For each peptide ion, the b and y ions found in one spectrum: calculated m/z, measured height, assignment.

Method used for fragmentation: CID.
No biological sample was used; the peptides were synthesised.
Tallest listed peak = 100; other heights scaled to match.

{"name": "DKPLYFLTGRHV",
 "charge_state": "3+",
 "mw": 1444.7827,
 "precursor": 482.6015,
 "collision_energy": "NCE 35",
 "data": [[227.64, 5, "b4++"], [244.13, 5, "b2"], [255.15, 10, "y2"], [285.16, 9, "y5++"], [341.18, 9, "b3"], [382.70, 4, "b6++"], [411.25, 5, "y3"], [415.24, 10, "y7++"], [439.24, 10, "b7++"], [454.27, 12, "b4"], [468.27, 32, "y4"], [496.77, 4, "y8++"], [553.31, 5, "y9++"], [569.32, 43, "y5"], [596.33, 2, "b10++"], [601.84, 100, "y10++"], [617.33, 15, "b5"], [664.86, 23, "b11++"], [665.89, 21, "y11++"], [682.40, 10, "y6"], [764.40, 16, "b6"], [829.47, 2, "y7"], [877.48, 4, "b7"]]}

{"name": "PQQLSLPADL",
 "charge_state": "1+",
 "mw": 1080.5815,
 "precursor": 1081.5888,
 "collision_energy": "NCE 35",
 "data": [[354.18, 27, "b3"], [415.22, 9, "y4"], [467.26, 23, "b4"], [528.30, 4, "y5"], [554.29, 9, "b5"], [615.33, 3, "y6"], [667.38, 90, "b6"], [728.42, 4, "y7"], [764.43, 5, "b7"], [835.47, 18, "b8"], [856.48, 9, "y8"], [950.49, 100, "b9"], [984.54, 1, "y9"]]}

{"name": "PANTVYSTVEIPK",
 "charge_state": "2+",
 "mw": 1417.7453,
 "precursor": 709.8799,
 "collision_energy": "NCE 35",
 "data": [[244.17, 10, "y2"], [283.14, 10, "b3"], [357.25, 6, "y3"], [384.19, 7, "b4"], [468.76, 2, "y8++"], [483.26, 16, "b5"], [486.29, 5, "y4"], [518.29, 2, "y9++"], [585.36, 5, "y5"], [646.32, 10, "b6"], [661.35, 6, "y12++"], [686.41, 8, "y6"], [733.35, 2, "b7"], [773.44, 22, "y7"], [834.40, 3, "b8"], [933.47, 5, "b9"], [936.50, 100, "y8"], [1035.57, 21, "y9"], [1062.51, 8, "b10"], [1136.62, 7, "y10"], [1175.59, 14, "b11"], [1250.66, 11, "y11"], [1272.65, 1, "b12"], [1321.70, 2, "y12"]]}

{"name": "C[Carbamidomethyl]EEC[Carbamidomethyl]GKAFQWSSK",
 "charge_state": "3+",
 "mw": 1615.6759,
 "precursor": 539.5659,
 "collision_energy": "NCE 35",
 "data": [[234.14, 2, "y2"], [290.08, 15, "b2"], [321.18, 4, "y3"], [382.64, 5, "b6++"], [391.70, 4, "y6++"], [418.16, 2, "b7++"], [419.12, 11, "b3"], [427.21, 4, "y7++"], [491.69, 10, "b8++"], [507.26, 21, "y4"], [519.77, 41, "y9++"], [579.15, 2, "b4"], [599.79, 41, "y10++"], [635.31, 19, "y5"], [636.18, 6, "b5"], [664.31, 100, "y11++"], [692.28, 2, "b11++"], [728.83, 20, "y12++"], [735.79, 2, "b12++"], [764.27, 5, "b6"], [782.38, 14, "y6"], [835.31, 4, "b7"], [853.42, 15, "y7"], [982.38, 1, "b8"]]}

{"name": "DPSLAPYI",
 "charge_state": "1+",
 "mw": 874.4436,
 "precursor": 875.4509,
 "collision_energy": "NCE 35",
 "data": [[295.17, 3, "y2"], [300.12, 2, "b3"], [392.22, 30, "y3"], [413.20, 4, "b4"], [463.26, 18, "y4"], [484.24, 100, "b5"], [576.34, 2, "y5"], [581.29, 3, "b6"], [744.36, 16, "b7"], [760.42, 1, "y7"]]}

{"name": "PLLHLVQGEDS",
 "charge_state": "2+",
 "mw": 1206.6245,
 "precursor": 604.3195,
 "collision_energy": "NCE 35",
 "data": [[211.14, 2, "b2"], [221.08, 8, "y2"], [324.23, 2, "b3"], [350.12, 2, "y3"], [401.25, 8, "b7++"], [407.14, 9, "y4"], [429.76, 9, "b8++"], [442.71, 1, "y8++"], [461.29, 6, "b4"], [494.28, 25, "b9++"], [499.25, 6, "y9++"], [535.20, 25, "y5"], [551.80, 100, "b10++"], [555.79, 2, "y10++"], [574.37, 16, "b5"], [634.27, 7, "y6"], [673.44, 49, "b6"], [747.35, 4, "y7"], [801.50, 46, "b7"], [858.52, 5, "b8"], [884.41, 3, "y8"], [987.56, 20, "b9"], [997.49, 3, "y9"], [1102.59, 2, "b10"]]}

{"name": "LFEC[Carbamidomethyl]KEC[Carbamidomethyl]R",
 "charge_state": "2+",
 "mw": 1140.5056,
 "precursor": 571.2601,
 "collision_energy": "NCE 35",
 "data": [[175.12, 4, "y1"], [261.16, 26, "b2"], [335.15, 75, "y2"], [376.66, 18, "y5++"], [390.20, 10, "b3"], [404.19, 1, "b6++"], [441.18, 41, "y6++"], [464.19, 38, "y3"], [484.20, 3, "b7++"], [514.72, 100, "y7++"], [550.23, 29, "b4"], [592.29, 27, "y4"], [678.33, 10, "b5"], [752.32, 68, "y5"], [807.37, 43, "b6"], [881.36, 73, "y6"], [967.40, 5, "b7"], [1028.43, 3, "y7"]]}